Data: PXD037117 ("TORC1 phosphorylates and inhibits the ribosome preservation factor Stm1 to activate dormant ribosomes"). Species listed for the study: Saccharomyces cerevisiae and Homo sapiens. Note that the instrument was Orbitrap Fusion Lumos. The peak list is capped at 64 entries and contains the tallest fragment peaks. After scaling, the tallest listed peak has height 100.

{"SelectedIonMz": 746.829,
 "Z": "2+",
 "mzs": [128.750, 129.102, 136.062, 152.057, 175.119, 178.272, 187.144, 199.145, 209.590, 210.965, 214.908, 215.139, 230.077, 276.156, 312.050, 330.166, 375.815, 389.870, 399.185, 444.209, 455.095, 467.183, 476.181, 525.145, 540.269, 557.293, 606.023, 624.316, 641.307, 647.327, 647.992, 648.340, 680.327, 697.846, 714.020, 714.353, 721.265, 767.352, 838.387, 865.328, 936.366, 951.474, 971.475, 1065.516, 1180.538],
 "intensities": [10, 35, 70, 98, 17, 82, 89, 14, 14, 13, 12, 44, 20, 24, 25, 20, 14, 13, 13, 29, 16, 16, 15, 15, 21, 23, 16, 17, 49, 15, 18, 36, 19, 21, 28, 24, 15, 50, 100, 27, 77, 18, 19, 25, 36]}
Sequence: TLDNIAGS[Phospho]PHMEK 99%
Chemical formula: C59H98N17O24PS
Monoisotopic mass: 1491.6429 Da
Explained intensity: 52%
Backbone bonds with an ion: 7 of 12
Matched peaks: 129.102 y1-18; 187.144 a2; 215.139 b2; 230.077 int. DN; 276.156 y2; 330.166 b3; 444.209 b4; 540.269 b5-17; 557.293 b5; 641.307 y5; 697.846 p-98(2+); 767.352 y7-98; 838.387 y8-98; 865.328 y7; 936.366 y8; 951.474 y9-98; 1065.516 y10-98; 1180.538 y11-98